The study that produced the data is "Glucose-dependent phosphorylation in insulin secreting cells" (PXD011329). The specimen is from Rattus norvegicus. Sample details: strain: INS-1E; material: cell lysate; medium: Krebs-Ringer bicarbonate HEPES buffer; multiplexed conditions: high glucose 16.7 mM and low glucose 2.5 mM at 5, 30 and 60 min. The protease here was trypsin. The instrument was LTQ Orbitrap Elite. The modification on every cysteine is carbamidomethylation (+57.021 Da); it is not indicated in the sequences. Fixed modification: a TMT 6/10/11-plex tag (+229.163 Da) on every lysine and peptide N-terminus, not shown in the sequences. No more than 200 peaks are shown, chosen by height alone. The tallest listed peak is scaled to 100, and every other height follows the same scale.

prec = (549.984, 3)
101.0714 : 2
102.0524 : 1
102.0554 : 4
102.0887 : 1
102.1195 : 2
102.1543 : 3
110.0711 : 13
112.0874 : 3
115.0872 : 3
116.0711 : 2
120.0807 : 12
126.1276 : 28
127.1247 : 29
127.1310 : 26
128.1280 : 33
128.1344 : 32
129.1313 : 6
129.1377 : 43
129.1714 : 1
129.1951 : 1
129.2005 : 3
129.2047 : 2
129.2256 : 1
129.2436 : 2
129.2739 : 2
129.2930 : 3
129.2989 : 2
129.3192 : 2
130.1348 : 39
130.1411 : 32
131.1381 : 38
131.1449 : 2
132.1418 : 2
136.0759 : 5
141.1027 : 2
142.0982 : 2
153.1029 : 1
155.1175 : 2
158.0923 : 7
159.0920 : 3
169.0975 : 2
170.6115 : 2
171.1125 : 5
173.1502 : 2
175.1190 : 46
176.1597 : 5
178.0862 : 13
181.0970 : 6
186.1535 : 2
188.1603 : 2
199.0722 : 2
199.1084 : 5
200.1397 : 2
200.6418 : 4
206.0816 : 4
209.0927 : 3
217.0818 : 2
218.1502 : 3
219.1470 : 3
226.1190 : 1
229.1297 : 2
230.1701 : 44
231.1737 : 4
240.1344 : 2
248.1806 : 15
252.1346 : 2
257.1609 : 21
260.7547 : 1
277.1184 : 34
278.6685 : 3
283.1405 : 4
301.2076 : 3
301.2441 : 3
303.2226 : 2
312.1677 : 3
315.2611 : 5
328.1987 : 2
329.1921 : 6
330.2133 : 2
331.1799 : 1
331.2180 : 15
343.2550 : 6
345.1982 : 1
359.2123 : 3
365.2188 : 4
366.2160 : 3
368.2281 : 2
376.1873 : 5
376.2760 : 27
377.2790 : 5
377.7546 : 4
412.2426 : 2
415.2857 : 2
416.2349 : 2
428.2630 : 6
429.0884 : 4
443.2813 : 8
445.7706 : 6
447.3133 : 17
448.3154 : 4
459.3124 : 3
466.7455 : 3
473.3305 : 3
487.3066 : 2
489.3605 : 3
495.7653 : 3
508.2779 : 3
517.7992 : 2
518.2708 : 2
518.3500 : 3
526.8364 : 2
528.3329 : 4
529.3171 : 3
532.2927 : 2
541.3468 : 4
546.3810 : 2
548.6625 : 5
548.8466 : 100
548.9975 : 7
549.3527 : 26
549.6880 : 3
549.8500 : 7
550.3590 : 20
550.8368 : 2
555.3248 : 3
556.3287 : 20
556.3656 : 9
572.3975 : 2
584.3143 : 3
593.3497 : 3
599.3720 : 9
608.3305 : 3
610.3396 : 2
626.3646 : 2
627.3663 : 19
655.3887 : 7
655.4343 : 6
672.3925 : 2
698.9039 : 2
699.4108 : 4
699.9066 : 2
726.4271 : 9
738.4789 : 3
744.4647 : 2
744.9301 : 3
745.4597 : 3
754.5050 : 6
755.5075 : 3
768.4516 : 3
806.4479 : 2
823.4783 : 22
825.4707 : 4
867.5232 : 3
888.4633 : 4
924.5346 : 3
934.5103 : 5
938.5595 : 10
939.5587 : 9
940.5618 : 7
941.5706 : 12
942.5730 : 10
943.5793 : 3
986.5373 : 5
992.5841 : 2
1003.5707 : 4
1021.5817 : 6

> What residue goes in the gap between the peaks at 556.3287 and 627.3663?
Here the gap is 71.0376, a match for alanine (A) with its residue mass of 71.0371.

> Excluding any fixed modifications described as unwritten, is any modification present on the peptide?
No, there is none to report.

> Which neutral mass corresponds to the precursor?
The value is 1646.930 Da, the product of (m/z − 1.00728) and 3.

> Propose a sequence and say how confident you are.
TPQAPTPANLVGPR (99%)

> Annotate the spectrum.
y1 175.1190, y3 329.1921, y5 541.3468, y6 655.3887, y6²⁺ 328.1987, y7 726.4271, y8 823.4783, y8²⁺ 412.2426, y9 924.5346, y10 1021.5817, b1 331.2180, b3 556.3287, b4 627.3663, b6 825.4707, y1-NH3 158.0923, y3-NH3 312.1677, y8-NH3 806.4479, y10-H2O 1003.5707, b4-NH3 610.3396, a1 303.2226, a3 528.3329, a4 599.3720, int(PAN) 283.1405, immonium Q 101.0714, immonium R-NH3 112.0874, intact tag 230.1701, tag reporter 126.1276, tag reporter 127.1247, tag reporter 127.1310, tag reporter 128.1280, tag reporter 128.1344, tag reporter 129.1313, tag reporter 129.1377, tag reporter 130.1348, tag reporter 130.1411, tag reporter 131.1381, tag reporter 131.1449, tag reporter 13C 132.1418, intact tag 13C 231.1737

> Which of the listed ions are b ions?
b1, b3, b4 and b6.

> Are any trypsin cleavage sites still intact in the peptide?
No.

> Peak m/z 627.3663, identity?
m/z 627.3663 corresponds to b4, i.e. the first 4 residues (TPQA), charge 1+.

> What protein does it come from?
Serine/arginine repetitive matrix 2 (Srrm2, A0A8I6A2Y2), residues 2285 to 2298; it is shared, with other genes numbering 1.